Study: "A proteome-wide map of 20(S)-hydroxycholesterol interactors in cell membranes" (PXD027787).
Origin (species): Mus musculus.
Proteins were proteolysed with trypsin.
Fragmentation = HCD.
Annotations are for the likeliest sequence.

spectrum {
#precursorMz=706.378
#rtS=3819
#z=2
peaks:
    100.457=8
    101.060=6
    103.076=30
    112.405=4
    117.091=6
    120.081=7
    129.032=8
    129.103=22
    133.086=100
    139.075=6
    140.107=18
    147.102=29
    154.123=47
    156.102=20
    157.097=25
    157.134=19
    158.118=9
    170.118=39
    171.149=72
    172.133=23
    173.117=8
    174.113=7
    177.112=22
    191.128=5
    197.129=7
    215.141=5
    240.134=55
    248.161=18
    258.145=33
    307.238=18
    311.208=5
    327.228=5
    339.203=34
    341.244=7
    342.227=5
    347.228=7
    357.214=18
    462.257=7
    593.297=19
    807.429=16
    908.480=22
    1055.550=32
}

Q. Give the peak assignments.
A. {"F immonium": 120.081, "a1": 129.103, "b1": 157.097, "b2-H2O": 240.134, "y2": 248.161, "b2": 258.145, "b3-H2O": 339.203, "y3": 347.228, "b3": 357.214, "y4": 462.257, "y5": 593.297, "y7": 807.429, "y8": 908.480, "y9": 1055.550}

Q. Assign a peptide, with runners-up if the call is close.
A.
  (+43.01)-LTVFTTLMDVTK [very likely]

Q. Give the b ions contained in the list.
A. b1, b2 and b3.

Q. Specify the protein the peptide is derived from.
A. Acid ceramidase (Asah1, Q9WV54), residues 366 to 377.